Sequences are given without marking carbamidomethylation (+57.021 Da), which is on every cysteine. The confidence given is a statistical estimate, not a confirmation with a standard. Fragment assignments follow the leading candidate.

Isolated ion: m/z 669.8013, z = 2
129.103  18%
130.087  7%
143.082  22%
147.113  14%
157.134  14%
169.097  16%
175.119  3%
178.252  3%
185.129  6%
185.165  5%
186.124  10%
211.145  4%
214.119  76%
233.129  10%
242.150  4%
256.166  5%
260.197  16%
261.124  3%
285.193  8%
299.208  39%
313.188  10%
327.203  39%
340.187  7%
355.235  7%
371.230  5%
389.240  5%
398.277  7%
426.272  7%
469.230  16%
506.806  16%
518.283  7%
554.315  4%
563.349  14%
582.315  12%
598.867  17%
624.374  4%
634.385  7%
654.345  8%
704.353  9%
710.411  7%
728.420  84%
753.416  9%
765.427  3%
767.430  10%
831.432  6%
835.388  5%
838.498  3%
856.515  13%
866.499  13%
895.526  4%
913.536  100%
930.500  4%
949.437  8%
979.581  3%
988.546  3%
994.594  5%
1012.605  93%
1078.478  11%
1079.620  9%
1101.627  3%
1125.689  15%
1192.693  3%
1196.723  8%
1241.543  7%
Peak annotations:
- y1+, 175.119
- a2+, 233.129
- b2+, 261.124
- y6+, 704.353
- y7+, 835.388
- y8+, 949.437
- y9+, 1078.478
- y10+, 1241.543
Sequence: PYENMGAQLCR 0.80 or something else 0.20

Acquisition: The biological source of the sample is Moorella thermoacetica ATCC 39073. Cleavage enzyme: trypsin. Acquisition details: instrument Orbitrap Fusion Lumos, fragmentation HCD.